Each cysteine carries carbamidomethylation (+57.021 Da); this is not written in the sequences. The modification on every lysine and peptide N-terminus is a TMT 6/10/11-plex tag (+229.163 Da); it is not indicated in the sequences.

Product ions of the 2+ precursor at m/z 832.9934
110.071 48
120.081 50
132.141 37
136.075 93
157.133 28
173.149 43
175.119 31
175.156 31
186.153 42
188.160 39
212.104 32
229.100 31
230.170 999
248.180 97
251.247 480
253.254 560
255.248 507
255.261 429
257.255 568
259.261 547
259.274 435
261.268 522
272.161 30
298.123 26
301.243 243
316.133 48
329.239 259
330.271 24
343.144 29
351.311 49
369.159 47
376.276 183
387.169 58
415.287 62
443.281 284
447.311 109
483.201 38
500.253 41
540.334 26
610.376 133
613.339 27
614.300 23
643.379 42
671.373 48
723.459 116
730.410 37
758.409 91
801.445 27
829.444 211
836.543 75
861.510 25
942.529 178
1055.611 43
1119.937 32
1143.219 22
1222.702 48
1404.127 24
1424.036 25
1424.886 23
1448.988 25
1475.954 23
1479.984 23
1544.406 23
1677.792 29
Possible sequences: {"VNPMSALLYAK": 0.99}
Modified residues: only the fixed ones; Elemental formula: C71[13C]8H131N15[15N]2O19S; Calculated mass: 1663.9737 Da; Precursor mass error: -0.9 ppm; Backbone bonds with an ion: 10 of 10; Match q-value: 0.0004; Organism: Mytilus galloprovincialis; Precursor neutral mass: 1663.972 Da; Stretches of unproven order: none
Fragment annotation: 376.276 y1, 447.311 y2, 610.376 y3, 723.459 y4, 836.543 y5, 1222.702 y9, 329.239 b1, 443.281 b2, 540.334 b3, 671.373 b4, 758.409 b5, 829.444 b6, 942.529 b7, 1055.611 b8, 301.243 a1, 415.287 a2, 643.379 a4, 730.410 a5, 801.445 a6, 272.161 internal SAL, 298.123 internal PMS-H2O, 316.133 internal PMS, 343.144 internal NPM, 387.169 internal PMSA, 500.253 internal PMSAL, 613.339 internal PMSALL, 136.075 imm(Y), 230.170 intact tag

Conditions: In terms of species, the sample is from Mytilus galloprovincialis. The sample: material: oocytes; multiplexed conditions: seawater control, DMSO 1.5 M, ethylene glycol 1.5 M, each cryoprotectant with flash freezing or monitored slow freezing; fraction: 8. Peptides were generated by digestion with trypsin. Which instrument? LTQ Orbitrap Elite.